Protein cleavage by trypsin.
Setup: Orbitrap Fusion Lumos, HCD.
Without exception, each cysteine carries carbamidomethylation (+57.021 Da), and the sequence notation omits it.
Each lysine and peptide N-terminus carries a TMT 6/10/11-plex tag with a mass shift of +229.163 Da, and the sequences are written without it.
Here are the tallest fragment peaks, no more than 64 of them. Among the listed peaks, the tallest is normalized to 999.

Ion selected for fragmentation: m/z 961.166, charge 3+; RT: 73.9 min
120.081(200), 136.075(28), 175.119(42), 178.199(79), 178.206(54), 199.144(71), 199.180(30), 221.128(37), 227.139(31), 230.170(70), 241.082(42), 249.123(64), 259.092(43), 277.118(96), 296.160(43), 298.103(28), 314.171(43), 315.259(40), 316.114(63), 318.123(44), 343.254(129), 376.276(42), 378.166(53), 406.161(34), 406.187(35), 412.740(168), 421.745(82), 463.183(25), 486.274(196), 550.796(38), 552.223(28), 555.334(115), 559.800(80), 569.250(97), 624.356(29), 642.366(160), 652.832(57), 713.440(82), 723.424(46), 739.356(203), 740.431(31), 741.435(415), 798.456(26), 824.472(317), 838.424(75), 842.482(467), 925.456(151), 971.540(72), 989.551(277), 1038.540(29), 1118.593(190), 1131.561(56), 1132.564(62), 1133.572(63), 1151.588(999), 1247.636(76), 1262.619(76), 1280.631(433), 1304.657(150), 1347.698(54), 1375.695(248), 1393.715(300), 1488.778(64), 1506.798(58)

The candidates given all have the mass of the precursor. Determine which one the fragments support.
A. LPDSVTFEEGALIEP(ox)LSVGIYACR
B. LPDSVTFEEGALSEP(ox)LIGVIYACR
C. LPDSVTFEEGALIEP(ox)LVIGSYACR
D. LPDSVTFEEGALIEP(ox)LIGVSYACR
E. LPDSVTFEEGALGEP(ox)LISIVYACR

Answer: A
The b and y ions that match come to 22 for A, 17 for B, 20 for C, 20 for D and 16 for E.

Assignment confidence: fairly high, 90%
Explained peaks:
* 175.119 = y1
* 406.187 = y3
* 569.250 = y4
* 739.356 = y6
* 838.424 = y7
* 925.456 = y8
* 1038.540 = y9
* 1151.588 = y10
* 1280.631 = y11
* 1393.715 = y12
* 1506.798 = y13
* 343.254 = b1
* 555.334 = b3
* 642.366 = b4
* 741.435 = b5
* 842.482 = b6
* 989.551 = b7
* 1118.593 = b8
* 1247.636 = b9
* 1304.657 = b10
* 1375.695 = b11
* 1488.778 = b12
* 318.123 = y2-NH3
* 552.223 = y4-NH3
* 1133.572 = y10-H2O
* 1262.619 = y11-H2O
* 624.356 = b4-H2O
* 723.424 = b5-H2O
* 824.472 = b6-H2O
* 971.540 = b7-H2O
* 315.259 = a1
* 713.440 = a5
* 1347.698 = a11
* 199.144 = int(P(ox)L-CO)
* 221.128 = int(TF-CO)
* 227.139 = int(P(ox)L)
* 241.082 = int(EE-H2O)
* 249.123 = int(TF)
* 259.092 = int(EE)
* 277.118 = int(FE)
* 296.160 = int(P(ox)LS-H2O)
* 298.103 = int(EEG-H2O)
* 314.171 = int(P(ox)LS)
* 316.114 = int(EEG)
* 378.166 = int(TFE)
* 406.161 = int(FEE)
* 463.183 = int(FEEG)
* 120.081 = immonium F
* 136.075 = immonium Y
* 230.170 = intact tag